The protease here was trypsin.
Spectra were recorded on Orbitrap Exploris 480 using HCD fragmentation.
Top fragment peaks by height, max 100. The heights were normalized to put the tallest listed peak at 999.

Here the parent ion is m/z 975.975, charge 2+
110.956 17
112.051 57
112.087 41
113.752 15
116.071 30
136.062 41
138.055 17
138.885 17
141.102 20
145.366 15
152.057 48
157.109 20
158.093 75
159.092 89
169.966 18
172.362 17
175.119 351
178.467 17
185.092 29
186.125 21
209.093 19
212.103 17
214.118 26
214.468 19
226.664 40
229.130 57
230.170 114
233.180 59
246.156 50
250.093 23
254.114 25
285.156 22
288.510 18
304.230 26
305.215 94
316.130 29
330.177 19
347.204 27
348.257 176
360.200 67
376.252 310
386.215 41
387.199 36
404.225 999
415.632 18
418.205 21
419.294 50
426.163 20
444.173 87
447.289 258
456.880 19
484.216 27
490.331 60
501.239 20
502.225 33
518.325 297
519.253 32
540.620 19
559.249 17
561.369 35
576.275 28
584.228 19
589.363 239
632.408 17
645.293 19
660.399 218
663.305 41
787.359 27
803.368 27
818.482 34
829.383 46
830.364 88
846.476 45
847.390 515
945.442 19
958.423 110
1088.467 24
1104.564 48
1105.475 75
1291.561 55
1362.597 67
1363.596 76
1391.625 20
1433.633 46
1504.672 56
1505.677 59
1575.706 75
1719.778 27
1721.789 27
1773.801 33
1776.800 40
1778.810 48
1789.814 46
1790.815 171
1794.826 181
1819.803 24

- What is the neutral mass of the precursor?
  1949.935 Da. Working: subtract the proton mass 1.00728 from the m/z, then multiply by 2.

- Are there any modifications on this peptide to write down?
  Yes, it is modified: a TMTpro tag on the N-terminus and deamidation on N13.

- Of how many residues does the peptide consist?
  Its length is 17 residues.

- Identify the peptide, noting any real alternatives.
    [TMTpro]-AAAAAWEEPSSGN[Deamidated]GTAR (99%)

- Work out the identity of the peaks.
  112.087 -> R-NH3 immonium, 157.109 -> y1-H2O, 158.093 -> y1-NH3, 159.092 -> W immonium, 175.119 -> y1, 185.092 -> internal PS, 214.118 -> internal AAA, 229.130 -> y2-NH3, 246.156 -> y2, 285.156 -> internal AAAA, 305.215 -> whole tag, 316.130 -> internal WE, 330.177 -> y3-NH3, 347.204 -> y3, 348.257 -> a1, 376.252 -> b1, 386.215 -> y4-H2O, 387.199 -> y4-NH3, 404.225 -> y4, 419.294 -> a2, 444.173 -> internal PSSGN[Deamidated], 447.289 -> b2, 490.331 -> a3, 501.239 -> y5-H2O, 502.225 -> y5-NH3, 518.325 -> b3, 519.253 -> y5, 559.249 -> y6-NH3, 561.369 -> a4, 576.275 -> y6, 589.363 -> b4, 632.408 -> a5, 645.293 -> y7-H2O, 660.399 -> b5, 663.305 -> y7, 818.482 -> a6, 829.383 -> y9-H2O, 830.364 -> y9-NH3, 846.476 -> b6, 847.390 -> y9, 958.423 -> y10-H2O, 1104.564 -> b8, 1105.475 -> y11, 1291.561 -> y12, 1362.597 -> y13, 1363.596 -> y13 iso1, 1433.633 -> y14, 1504.672 -> y15, 1505.677 -> y15 iso1, 1575.706 -> y16